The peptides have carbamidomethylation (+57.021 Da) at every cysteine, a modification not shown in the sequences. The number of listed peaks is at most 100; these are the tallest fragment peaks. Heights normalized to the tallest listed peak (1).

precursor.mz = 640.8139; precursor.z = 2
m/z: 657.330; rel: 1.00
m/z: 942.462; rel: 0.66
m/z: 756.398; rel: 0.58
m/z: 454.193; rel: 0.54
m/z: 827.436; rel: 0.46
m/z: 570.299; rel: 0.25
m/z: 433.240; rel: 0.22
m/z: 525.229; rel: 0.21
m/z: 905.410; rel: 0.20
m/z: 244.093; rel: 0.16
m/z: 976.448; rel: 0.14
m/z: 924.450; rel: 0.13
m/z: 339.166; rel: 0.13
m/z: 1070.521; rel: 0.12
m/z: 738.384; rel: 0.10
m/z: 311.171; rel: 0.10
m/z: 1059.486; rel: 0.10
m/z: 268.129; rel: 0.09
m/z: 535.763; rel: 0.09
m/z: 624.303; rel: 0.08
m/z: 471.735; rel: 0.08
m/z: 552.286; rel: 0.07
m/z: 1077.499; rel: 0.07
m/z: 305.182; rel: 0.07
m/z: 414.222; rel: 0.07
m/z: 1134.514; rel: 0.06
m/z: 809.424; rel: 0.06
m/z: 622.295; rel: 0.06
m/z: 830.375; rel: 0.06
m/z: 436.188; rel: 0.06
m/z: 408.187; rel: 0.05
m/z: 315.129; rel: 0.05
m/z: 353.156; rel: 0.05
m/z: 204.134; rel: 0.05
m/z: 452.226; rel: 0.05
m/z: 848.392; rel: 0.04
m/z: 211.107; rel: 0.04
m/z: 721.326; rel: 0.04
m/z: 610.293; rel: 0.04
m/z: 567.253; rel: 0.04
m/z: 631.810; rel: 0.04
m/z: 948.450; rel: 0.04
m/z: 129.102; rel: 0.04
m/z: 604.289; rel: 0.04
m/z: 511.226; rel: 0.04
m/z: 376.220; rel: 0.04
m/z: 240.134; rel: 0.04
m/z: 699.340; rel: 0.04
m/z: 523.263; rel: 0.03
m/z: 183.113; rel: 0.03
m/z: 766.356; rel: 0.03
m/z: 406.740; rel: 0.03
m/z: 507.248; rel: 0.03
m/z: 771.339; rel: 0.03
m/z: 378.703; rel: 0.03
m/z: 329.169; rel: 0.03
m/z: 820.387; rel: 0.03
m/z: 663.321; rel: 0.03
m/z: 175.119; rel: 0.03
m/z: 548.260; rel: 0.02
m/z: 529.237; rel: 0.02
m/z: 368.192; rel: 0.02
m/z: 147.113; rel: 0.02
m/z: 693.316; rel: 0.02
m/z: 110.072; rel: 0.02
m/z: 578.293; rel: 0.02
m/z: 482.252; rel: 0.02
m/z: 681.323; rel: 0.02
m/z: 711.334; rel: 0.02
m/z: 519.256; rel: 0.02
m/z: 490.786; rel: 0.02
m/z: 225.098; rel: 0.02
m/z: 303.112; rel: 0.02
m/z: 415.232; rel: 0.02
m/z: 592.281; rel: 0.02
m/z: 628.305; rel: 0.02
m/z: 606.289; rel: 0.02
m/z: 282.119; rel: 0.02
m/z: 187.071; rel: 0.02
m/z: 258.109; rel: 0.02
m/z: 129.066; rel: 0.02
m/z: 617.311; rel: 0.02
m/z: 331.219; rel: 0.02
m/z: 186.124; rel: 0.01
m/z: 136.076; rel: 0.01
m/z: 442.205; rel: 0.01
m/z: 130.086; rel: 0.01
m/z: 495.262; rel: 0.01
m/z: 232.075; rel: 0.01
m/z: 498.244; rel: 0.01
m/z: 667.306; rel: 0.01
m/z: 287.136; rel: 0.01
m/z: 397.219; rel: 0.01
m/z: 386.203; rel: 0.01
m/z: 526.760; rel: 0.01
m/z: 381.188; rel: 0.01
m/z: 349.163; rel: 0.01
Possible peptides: {"[Gln->pyro-Glu]-QVGADAVSHGATGK": "confident"}
Molecular formula: C53H85N17O20; Calculated monoisotopic mass: 1279.6157 Da; Precursor error: -1.9 ppm; Bond coverage: 12 of 13; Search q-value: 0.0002; Precursor neutral mass: 1279.613 Da; Order not shown by the fragments: Q1-V2
What each peak is:
* 657.330 = y7+
* 942.462 = y10+
* 756.398 = y8+
* 454.193 = b5+
* 827.436 = y9+
* 570.299 = y6+
* 433.240 = y5+
* 525.229 = b6+
* 905.410 = b10+
* 244.093 = int GAD
* 976.448 = b11+
* 924.450 = y10-H2O+
* 339.166 = b4+
* 1070.521 = y12+
* 738.384 = y8-H2O+
* 311.171 = a4+
* 1059.486 = b12-H2O+
* 268.129 = b3+
* 535.763 = y12++
* 624.303 = b7+
* 471.735 = y10++
* 552.286 = y6-H2O+
* 1077.499 = b12+
* 305.182 = y3+
* 414.222 = y9++
* 1134.514 = b13+
* 809.424 = y9-H2O+
* 830.375 = b9-H2O+
* 315.129 = int GADA
* 353.156 = int SHGA
* 204.134 = y2+
* 848.392 = b9+
* 211.107 = b2+
* 631.810 = precursor-H2O++
* 948.450 = a11+
* 129.102 = y1-H2O+
* 376.220 = y4+
* 240.134 = a3+
* 183.113 = a2+
* 507.248 = y11++
* 378.703 = y8++
* 329.169 = y7++
* 147.113 = y1+
* 693.316 = b8-H2O+
* 110.072 = imm(H)
* 711.334 = b8+
* 225.098 = int SH
* 415.232 = y5-H2O+
* 606.289 = b7-H2O+
* 282.119 = int SHG
* 187.071 = int AD
* 258.109 = int ADA
* 129.066 = int GA
* 186.124 = y2-H2O+
* 130.086 = y1-NH3+
* 498.244 = y11-H2O++
* 287.136 = int GATG
* 526.760 = y12-H2O++
* 381.188 = int VSHG

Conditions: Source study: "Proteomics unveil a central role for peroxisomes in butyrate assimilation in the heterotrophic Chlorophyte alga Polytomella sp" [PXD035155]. This one is from Polytomella sp. SAG 198.80. The study asks which metabolic pathways let the non-photosynthetic green alga Polytomella sp. assimilate butyrate, a volatile fatty acid found in dark fermentation effluents. Cells were grown on acetate or butyrate at 1 gC/L, sampled in exponential phase and compared by label-free quantitative proteomics, with three biological replicates per carbon source. Experimental condition: strain: SAG 198.80; material: cells; medium: HAP medium with acetate (1 gC/L); time: exponential growth phase. The proteins had been digested by trypsin. Instrument of acquisition: Q Exactive HF.